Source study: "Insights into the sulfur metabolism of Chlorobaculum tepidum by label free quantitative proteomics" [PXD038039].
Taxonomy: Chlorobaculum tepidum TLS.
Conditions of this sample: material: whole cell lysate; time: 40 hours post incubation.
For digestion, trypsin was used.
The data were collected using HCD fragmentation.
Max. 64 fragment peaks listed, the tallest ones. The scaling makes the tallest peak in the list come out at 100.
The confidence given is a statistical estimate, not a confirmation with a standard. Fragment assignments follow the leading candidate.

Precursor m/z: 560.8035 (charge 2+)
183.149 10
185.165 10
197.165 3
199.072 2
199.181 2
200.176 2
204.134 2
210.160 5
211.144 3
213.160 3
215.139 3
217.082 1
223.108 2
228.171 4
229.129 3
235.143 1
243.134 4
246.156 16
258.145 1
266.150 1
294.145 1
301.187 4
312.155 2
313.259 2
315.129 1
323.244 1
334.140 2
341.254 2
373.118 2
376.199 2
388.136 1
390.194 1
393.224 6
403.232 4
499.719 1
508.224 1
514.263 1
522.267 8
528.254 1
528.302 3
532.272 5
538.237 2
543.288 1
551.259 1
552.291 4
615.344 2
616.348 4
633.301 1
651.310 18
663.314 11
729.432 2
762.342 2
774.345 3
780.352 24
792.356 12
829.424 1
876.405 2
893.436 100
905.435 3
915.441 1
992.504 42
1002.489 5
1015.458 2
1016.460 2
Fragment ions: 246.156 (y2); 393.224 (y3); 522.267 (y4); 651.310 (y5); 780.352 (y6); 893.436 (y7); 992.504 (y8); 228.171 (b2); 341.254 (b3); 229.129 (y2-NH3); 376.199 (y3-NH3); 633.301 (y5-H2O); 762.342 (y6-H2O); 876.405 (y7-NH3); 210.160 (b2-H2O); 211.144 (b2-NH3); 323.244 (b3-H2O); 200.176 (a2); 313.259 (a3); 552.291 (precursor-NH3++); 185.165 (VL-CO internal); 213.160 (VL internal); 215.139 (LE-CO internal); 243.134 (LE internal); 388.136 (EEE internal)
Shortlist: {"KVLEEEFAR": "confident"}
Modified residues: none | Share of listed intensity explained: 71% | Backbone bonds with an ion: 7 of 8 | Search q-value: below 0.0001 | Neutral mass: 1119.592 Da | Residues whose order the peaks leave open: A8-R9
Further peaks fit a co-eluting peptide: ESIEMEVER, 2+, precursor 561.26. Ions: 217.082 (b2); 403.232 (y3); 532.272 (y4); 663.314 (y5); 792.356 (y6); 905.435 (y7)